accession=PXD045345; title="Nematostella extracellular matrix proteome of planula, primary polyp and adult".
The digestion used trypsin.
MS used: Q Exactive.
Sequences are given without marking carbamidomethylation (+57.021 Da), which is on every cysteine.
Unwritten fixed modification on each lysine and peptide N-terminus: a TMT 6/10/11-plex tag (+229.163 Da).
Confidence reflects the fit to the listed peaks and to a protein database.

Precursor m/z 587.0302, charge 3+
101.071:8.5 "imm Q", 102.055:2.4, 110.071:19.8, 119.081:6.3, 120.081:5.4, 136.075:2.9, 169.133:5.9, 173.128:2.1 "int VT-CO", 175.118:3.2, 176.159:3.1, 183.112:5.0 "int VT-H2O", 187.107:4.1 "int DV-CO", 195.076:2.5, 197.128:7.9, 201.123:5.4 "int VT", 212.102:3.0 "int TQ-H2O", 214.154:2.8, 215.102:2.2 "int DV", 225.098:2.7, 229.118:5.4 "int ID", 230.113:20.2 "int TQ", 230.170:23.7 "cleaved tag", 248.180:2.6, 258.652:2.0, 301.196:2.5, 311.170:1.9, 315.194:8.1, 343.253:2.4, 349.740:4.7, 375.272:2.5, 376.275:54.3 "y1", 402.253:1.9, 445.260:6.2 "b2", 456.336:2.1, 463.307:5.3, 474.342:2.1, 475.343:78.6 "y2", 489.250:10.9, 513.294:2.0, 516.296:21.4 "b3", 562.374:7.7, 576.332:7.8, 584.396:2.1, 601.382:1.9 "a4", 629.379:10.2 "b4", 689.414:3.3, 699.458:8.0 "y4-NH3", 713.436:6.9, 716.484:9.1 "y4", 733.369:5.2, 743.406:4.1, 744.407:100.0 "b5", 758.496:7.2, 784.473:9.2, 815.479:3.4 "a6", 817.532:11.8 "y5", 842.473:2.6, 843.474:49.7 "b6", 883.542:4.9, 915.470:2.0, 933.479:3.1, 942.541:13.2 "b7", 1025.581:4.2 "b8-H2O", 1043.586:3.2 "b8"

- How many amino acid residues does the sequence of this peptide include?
  12 amino acid residues.

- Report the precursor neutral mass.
  The calculation (m/z − 1.00728) × 3 returns 1758.069 Da.

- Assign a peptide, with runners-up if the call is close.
  1. SQAIDVVTQIVK	99%

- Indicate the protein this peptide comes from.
  VWFA domain-containing protein (NEMVEDRAFT_v1g207953, A7S7E3), residues 6113 to 6124.